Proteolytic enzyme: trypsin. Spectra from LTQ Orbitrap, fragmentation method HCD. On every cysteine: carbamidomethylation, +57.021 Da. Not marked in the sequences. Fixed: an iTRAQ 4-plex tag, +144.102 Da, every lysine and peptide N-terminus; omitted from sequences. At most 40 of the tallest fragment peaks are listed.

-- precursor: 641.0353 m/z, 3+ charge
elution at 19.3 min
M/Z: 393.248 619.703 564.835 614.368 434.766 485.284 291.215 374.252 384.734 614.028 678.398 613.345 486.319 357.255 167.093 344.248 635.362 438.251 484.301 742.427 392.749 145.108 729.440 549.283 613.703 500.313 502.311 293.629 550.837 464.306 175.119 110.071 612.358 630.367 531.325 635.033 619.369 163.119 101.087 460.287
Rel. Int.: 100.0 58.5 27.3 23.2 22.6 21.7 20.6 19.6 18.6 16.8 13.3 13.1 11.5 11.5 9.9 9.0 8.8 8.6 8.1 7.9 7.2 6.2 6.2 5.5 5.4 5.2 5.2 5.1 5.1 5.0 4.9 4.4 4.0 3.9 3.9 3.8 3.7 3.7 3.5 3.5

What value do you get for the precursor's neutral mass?
It is 1920.084 Da, since (m/z − 1.00728) × 3 gives that value.

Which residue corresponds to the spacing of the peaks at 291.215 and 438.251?
The match is methionine (M) with oxidation: gap 147.036, residue mass 147.035.

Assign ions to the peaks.
291.22 y1; 438.25 y2; 393.25 b4^2+; 500.31 b6^2+; 564.84 b7^2+; 614.37 b8^2+; 678.40 b9^2+; 742.43 b10^2+; 374.25 y2-CH4SO; 502.31 y3-CH4SO; 549.28 y3-NH3; 630.37 y4-CH4SO; 729.44 y5-CH4SO; 384.73 b4-NH3^2+; 434.77 b5-H2O^2+; 619.70 p-CH4SO^3+; 635.03 p-H2O^3+; 635.36 p-NH3^3+; 485.28 internal KPD; 145.11 tag ion

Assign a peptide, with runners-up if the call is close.
RKPDTIEVQQM[+15.9949]K 99%

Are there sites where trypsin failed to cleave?
1 altogether: after R1.

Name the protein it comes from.
Moesin (MSN, P26038), residues 295 to 306; the same sequence is also encoded elsewhere (other genes: 2).

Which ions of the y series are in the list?
y1 and y2.

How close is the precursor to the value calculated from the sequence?
The calculated value is m/z 641.0349, and the resulting error is +0.7 ppm.